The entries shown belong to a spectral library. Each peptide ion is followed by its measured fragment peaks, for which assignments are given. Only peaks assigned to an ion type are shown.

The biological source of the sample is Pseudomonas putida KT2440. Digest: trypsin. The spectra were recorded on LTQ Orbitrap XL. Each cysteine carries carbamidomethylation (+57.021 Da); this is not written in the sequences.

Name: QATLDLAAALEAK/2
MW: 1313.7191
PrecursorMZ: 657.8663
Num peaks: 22
101.071 126 a1
129.102 354 y1-H2O
147.112 119 y1
172.107 488 a2
182.092 209 b2-H2O
200.103 446 b2
218.150 418 y2
283.139 136 b3-H2O
284.122 134 b3-NH3
330.165 140 y3-NH3
347.191 58 y3
460.275 55 y4
511.250 169 b5-H2O
512.236 219 b5-NH3
531.317 108 y5
602.349 446 y6
648.861 999 precursor-H2O²⁺
673.385 691 y7
786.469 482 y8
901.493 811 y9
1014.586 229 y10
1115.623 435 y11
Conf.: almost certain, 99%